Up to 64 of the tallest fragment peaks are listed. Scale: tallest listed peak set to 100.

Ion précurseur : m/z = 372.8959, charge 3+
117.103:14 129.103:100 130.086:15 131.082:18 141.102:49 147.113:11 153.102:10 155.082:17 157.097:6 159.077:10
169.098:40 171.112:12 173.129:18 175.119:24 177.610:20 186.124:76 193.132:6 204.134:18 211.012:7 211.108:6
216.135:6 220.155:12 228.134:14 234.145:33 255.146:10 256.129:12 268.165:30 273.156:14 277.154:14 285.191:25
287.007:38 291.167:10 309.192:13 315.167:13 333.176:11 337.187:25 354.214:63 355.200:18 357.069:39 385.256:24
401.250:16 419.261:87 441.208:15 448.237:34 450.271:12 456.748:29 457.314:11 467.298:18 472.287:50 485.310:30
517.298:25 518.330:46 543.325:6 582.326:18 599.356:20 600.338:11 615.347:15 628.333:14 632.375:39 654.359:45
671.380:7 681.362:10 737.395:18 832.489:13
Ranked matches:
* KGVSINVK(+57.02)SK (confidence 70%)
Measured neutral mass: 1115.666 Da
Matched peaks:
147.113	y1
234.145	y2
419.261	y3
518.330	y4
632.375	y5
832.489	y7
186.124	b2
285.191	b3
485.310	b5
599.356	b6
129.103	y1-H2O
130.086	y1-NH3
216.135	y2-H2O
401.250	y3-H2O
615.347	y5-NH3
169.098	b2-NH3
268.165	b3-NH3
354.214	b4-H2O
355.200	b4-NH3
177.610	b4-H2O++
467.298	b5-H2O
582.326	b6-NH3
457.314	a5
157.097	int GV
228.134	int IN
255.146	int K(+57.02)S-H2O
273.156	int K(+57.02)S
315.167	int SIN

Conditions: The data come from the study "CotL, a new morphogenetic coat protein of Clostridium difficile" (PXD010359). Material from Clostridioides difficile 630 was analysed. The protease used was trypsin. Fragmentation was carried out by HCD, with Q Exactive HF as the instrument.